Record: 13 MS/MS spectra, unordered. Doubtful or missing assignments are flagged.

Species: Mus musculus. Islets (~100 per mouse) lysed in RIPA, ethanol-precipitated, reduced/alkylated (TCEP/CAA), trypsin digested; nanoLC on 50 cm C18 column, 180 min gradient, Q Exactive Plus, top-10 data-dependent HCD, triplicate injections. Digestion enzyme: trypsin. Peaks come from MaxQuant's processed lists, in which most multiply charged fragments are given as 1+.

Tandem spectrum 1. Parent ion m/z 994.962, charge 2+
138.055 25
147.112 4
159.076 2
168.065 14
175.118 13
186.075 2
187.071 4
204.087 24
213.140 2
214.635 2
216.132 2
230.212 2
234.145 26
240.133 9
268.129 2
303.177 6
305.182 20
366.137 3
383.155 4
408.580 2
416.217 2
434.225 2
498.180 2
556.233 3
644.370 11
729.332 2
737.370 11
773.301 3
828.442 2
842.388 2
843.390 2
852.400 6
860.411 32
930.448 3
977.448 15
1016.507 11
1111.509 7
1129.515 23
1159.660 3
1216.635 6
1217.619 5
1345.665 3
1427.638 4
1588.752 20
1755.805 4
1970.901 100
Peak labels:
y1+	147.112
a2+	159.076
b2+	187.071
y2-H2O+	216.132
y2+	234.145
b3-H2O+	268.129
y3+	305.182
b4-H2O+	383.155
y4-H2O+	416.217
y4+	434.225
b5-H2O+	498.180
internal-PSNQQ[Deamidated]	556.233
y13++	737.370
b7+	773.301
y8-H2O+	842.388
y8-NH3+	843.390
y15++	852.400
y8+	860.411
y17++	930.448
y9+	1016.507
b10-H2O+	1111.509
b10+	1129.515
y11+	1216.635
y12+	1345.665
b13+	1427.638
y14+	1588.752
b16+	1755.805
Proposed peptides:
  EGVDDQESLRPSNQQ[Deamidated]ASK | highly likely
Order taken from the database: S8-L9, P11-N13

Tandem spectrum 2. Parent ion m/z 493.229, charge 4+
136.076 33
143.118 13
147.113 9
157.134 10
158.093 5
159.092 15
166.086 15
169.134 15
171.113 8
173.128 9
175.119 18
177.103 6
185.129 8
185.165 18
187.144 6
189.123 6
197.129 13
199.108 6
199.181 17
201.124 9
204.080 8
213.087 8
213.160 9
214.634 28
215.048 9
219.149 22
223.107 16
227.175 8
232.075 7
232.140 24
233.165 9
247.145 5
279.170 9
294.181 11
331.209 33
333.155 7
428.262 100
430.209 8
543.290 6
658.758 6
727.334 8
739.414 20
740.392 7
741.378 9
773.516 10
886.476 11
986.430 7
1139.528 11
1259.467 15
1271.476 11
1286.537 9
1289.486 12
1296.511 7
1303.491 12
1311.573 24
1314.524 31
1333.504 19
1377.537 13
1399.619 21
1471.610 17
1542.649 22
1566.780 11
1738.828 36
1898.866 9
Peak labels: no assignments
Proposed peptides: unidentified

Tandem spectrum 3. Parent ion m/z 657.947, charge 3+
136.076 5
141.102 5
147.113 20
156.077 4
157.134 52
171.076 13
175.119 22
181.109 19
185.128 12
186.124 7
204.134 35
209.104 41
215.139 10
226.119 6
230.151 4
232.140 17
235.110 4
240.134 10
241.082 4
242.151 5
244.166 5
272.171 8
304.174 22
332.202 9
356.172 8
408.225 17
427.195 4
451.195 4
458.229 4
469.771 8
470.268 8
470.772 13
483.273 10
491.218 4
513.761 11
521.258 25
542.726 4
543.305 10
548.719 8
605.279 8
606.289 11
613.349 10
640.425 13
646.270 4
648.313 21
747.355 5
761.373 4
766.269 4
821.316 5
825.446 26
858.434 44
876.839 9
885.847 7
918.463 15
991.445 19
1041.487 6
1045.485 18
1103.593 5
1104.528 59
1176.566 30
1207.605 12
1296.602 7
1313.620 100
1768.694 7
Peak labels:
y1+	147.113
a2+	157.134
b2+	185.128
y2-H2O+	186.124
y2+	204.134
y5+	491.218
b10++	548.719
y15++	766.269
y16-H2O++	821.316
y17-NH3++	885.847
y10+	991.445
b17+	1768.694
Proposed peptides:
  AIQKDDGQSDSQAVDGDGK with a potassium ion in place of a proton (+37.956 Da); the site is not settled | about even

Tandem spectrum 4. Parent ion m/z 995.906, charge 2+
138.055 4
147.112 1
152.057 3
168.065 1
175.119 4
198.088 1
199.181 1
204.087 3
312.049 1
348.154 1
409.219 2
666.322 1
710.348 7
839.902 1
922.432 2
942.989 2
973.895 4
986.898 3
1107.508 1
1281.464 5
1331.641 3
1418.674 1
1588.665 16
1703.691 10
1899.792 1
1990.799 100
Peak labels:
y1+	175.119
internal-AEF	348.154
y3+	409.219
y12-H2O++	666.322
y6+	710.348
y8+	922.432
parent-H2O++	986.898
y10+	1107.508
b12+	1281.464
y12-H2O+	1331.641
y15+	1703.691
parent+	1990.799
Proposed peptides:
  TADDGC[Carbamidomethyl]LENAPDTAEFSR with a sodium ion in place of a proton (+21.982 Da); the site is not settled | about even

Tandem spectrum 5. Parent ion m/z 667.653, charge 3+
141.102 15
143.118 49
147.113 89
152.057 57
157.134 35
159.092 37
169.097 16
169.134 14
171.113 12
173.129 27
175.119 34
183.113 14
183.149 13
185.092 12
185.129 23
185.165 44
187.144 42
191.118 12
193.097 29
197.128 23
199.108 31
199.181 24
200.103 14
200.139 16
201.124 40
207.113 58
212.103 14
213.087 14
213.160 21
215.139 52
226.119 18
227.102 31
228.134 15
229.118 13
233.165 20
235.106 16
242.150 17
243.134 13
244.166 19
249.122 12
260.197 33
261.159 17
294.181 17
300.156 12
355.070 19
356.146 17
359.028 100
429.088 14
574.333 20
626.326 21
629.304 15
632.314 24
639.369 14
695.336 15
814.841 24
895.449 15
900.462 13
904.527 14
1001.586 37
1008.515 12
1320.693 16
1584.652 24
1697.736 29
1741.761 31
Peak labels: no assignments
Proposed peptides: unknown

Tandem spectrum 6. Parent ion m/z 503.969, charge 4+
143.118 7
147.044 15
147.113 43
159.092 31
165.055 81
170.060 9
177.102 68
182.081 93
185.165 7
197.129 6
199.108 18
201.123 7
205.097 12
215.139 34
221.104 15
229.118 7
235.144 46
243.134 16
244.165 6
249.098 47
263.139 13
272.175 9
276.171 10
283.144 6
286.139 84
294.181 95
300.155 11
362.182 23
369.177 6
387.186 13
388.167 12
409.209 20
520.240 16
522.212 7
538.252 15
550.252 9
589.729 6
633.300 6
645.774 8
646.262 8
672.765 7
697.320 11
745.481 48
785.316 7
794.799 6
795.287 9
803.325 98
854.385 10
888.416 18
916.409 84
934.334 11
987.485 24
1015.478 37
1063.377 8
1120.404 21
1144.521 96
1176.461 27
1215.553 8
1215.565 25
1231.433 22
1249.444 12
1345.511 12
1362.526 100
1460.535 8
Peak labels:
y1+	147.113
Imm-W	159.092
a2+	215.139
b2+	243.134
y2-H2O+	276.171
y2+	294.181
internal-ADI	300.155
y3+	409.209
y4-H2O+	520.240
b8-H2O++	522.212
y4+	538.252
b11-H2O++	672.765
b9+	1176.461
b11-NH3+	1345.511
b11+	1362.526
Proposed peptides:
  IEWLESHQDADIEDFK + a calcium ion in place of two protons (+37.947 Da) (site open) | about even

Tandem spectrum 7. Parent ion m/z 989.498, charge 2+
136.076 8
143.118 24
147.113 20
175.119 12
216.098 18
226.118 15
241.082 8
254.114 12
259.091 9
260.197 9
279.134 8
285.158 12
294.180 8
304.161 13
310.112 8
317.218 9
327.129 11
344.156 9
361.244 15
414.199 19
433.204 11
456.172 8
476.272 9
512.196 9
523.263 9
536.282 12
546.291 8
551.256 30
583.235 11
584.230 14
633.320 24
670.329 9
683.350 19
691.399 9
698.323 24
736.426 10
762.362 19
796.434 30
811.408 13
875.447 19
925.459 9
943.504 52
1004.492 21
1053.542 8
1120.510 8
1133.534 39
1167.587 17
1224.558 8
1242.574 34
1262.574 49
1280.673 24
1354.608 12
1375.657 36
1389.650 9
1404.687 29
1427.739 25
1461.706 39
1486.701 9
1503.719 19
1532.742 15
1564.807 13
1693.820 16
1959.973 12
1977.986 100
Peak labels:
a1+	143.118
y1+	147.113
y2+	260.197
b2+	285.158
y3+	361.244
b3+	414.199
y4+	476.272
a4+	523.263
b4+	551.256
a5+	670.329
b5+	698.323
y6+	736.426
b6+	811.408
b7+	925.459
y9+	1053.542
y10+	1167.587
b10-H2O+	1224.558
b10+	1242.574
y11+	1280.673
b11+	1389.650
y12+	1427.739
y13+	1564.807
y14+	1693.820
parent+	1977.986
Proposed peptides:
  [Carbamidomethyl]-LNEHFLNTTDFLDTIK | more likely than not

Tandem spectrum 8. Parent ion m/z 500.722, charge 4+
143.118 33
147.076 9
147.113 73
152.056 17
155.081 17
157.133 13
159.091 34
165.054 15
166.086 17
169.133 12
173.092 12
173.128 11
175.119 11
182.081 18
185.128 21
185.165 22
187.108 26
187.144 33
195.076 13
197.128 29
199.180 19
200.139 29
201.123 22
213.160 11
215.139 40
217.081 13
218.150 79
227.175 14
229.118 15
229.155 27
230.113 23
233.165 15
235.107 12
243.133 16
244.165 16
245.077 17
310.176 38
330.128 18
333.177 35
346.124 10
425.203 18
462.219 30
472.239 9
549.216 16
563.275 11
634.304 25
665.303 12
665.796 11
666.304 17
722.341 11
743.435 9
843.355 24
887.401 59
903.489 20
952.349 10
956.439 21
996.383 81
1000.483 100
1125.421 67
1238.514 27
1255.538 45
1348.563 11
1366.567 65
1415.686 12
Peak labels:
y1+	147.113
y2-H2O+	200.139
y2-NH3+	201.123
y2+	218.150
b2+	230.113
y3+	333.177
internal-TED	346.124
y4+	462.219
b4+	472.239
y6+	634.304
b8+	996.383
b9+	1125.421
b10+	1238.514
b11-H2O+	1348.563
b11+	1366.567
Proposed peptides:
  TQLEELEDELQATEDAK, carrying a calcium ion in place of two protons (+37.947 Da) at an undetermined site | highly likely

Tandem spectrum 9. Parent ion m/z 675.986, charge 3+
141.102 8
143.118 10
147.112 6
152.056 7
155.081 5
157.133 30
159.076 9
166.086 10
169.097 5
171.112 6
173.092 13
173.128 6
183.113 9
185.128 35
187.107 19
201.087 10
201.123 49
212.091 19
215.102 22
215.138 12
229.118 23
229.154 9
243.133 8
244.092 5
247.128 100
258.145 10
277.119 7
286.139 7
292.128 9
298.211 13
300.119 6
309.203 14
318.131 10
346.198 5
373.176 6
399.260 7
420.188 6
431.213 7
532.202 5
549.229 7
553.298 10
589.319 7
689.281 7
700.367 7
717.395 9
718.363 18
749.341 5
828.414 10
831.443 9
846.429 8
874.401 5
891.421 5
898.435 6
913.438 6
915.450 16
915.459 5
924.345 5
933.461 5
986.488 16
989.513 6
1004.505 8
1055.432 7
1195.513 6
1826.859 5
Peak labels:
y1+	147.112
a2+	173.092
b2+	201.087
y2-H2O+	258.145
y5+	589.319
y6+	718.363
y7+	831.443
y16++	913.438
b8+	924.345
y9+	989.513
b11+	1195.513
Proposed peptides:
  AEDQELESLSAIEAELEK + a sodium ion in place of a proton (+21.982 Da) (site open) | about even

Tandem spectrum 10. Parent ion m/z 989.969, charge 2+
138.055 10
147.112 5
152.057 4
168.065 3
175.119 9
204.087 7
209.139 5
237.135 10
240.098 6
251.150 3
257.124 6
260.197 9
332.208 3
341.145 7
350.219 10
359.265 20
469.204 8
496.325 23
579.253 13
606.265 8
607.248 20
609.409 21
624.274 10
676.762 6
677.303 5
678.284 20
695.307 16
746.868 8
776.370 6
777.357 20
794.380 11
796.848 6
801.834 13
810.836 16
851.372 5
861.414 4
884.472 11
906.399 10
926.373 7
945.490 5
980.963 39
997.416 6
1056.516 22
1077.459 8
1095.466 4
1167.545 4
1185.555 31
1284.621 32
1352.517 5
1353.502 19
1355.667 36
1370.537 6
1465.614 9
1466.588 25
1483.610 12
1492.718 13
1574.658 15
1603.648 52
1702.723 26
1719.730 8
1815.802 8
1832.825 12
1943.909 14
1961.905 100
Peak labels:
y1+	147.112
internal-HV-CO	209.139
internal-HV	237.135
b2-NH3+	240.098
internal-IH	251.150
b2+	257.124
y2+	260.197
b3-NH3+	341.145
internal-IHV	350.219
y3+	359.265
b4-H2O+	469.204
y4+	496.325
b5-H2O+	606.265
b5-NH3+	607.248
y5+	609.409
b5+	624.274
b12-H2O++	676.762
b6-H2O+	677.303
b6-NH3+	678.284
b6+	695.307
y13++	746.868
b7-H2O+	776.370
b7-NH3+	777.357
b7+	794.380
b14-H2O++	801.834
b14++	810.836
b15-H2O++	851.372
y7+	884.472
b8-NH3+	906.399
parent-H2O++	980.963
y9+	1056.516
b10-H2O+	1077.459
b10+	1095.466
y10-H2O+	1167.545
y10+	1185.555
y11+	1284.621
b12-H2O+	1352.517
b12-NH3+	1353.502
y12+	1355.667
b12+	1370.537
b13-H2O+	1465.614
b13-NH3+	1466.588
b13+	1483.610
y13+	1492.718
b14-NH3+	1603.648
b15-NH3+	1702.723
b15+	1719.730
b16-NH3+	1815.802
b16+	1832.825
Proposed peptides:
  QQTQ[Deamidated]HAVEGDC[Carbamidomethyl]DIHVLK | more likely than not
  QQ[Deamidated]TQHAVEGDC[Carbamidomethyl]DIHVLK | less likely
Positional isomers that this scan does not fully resolve.

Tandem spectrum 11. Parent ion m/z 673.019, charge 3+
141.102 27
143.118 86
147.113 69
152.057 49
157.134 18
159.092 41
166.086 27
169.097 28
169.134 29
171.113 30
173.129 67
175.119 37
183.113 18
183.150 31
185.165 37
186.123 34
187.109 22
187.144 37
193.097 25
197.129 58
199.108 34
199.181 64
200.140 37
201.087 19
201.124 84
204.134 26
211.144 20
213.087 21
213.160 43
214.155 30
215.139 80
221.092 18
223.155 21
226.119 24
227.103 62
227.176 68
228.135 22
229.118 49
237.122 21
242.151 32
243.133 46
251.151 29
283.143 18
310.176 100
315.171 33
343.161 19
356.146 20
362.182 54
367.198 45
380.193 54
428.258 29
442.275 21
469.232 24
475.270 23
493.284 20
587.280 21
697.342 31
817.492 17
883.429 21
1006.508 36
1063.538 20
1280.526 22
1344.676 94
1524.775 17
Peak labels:
Imm-W	159.092
y1-H2O+	186.123
y1-NH3+	187.109
y1+	204.134
a2+	215.139
b2+	243.133
b3-H2O+	362.182
y2+	367.198
b3+	380.193
b4-H2O+	475.270
b4+	493.284
y8+	1063.538
y11+	1524.775
Proposed peptides:
  EIHLWFKPEELIDYK[Carbamidomethyl] | less likely
  EIHLWFK[Carbamidomethyl]PEELIDYK | less likely
Positional isomers that this scan does not fully resolve.

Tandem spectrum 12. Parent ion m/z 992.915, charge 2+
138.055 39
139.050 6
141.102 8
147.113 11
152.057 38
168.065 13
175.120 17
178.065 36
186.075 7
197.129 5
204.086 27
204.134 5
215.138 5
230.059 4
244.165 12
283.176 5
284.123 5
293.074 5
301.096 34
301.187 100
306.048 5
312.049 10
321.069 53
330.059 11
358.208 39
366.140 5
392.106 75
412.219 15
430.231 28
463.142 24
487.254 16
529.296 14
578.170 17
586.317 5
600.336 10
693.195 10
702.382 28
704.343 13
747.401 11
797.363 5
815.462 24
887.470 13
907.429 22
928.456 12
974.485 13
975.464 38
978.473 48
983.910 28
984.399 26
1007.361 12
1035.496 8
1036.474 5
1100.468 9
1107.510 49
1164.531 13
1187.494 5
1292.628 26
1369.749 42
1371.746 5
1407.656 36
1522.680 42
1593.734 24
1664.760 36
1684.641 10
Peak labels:
y1+	147.113
y2+	244.165
y3-H2O+	283.176
internal-EGP	284.123
a2+	293.074
y3+	301.187
b2+	321.069
b3+	392.106
y4-H2O+	412.219
y4+	430.231
b4+	463.142
y5+	529.296
b5+	578.170
y6+	600.336
b6+	693.195
y7+	747.401
y14++	797.363
y8+	907.429
y9+	978.473
parent-H2O++	983.910
parent-NH3++	984.399
b8+	1007.361
y10+	1164.531
y11+	1292.628
y12+	1407.656
y13+	1522.680
y14+	1593.734
y15+	1664.760
b14+	1684.641
Proposed peptides:
  C[Carbamidomethyl]C[Carbamidomethyl]AADDKE[Carbamidomethyl]AC[Carbamidomethyl]FAVEGPK | about even
  C[Carbamidomethyl]C[Carbamidomethyl]AADDK[Carbamidomethyl]EAC[Carbamidomethyl]FAVEGPK | less likely
Positional isomers that this scan does not fully resolve.

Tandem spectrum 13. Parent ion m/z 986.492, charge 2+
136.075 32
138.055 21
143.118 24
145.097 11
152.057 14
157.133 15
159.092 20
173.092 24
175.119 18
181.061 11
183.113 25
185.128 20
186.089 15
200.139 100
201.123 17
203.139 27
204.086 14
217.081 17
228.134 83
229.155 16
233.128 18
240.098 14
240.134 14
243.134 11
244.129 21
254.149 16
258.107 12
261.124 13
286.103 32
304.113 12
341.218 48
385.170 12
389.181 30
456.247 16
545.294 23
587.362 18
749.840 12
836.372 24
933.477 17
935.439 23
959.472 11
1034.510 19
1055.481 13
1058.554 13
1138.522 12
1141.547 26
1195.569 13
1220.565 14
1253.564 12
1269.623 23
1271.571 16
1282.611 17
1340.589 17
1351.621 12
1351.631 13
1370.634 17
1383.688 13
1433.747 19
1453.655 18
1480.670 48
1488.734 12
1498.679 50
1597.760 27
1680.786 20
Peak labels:
Imm-Y	136.075
a2+	157.133
y1+	175.119
b2+	185.128
y5+	587.362
b10-NH3+	1253.564
y11+	1383.688
Proposed peptides:
  ALEQFLQ[Deamidated]EYFDGNLKR | about even
  ALEQ[Deamidated]FLQEYFDGNLKR | less likely
Positional isomers that this scan does not fully resolve.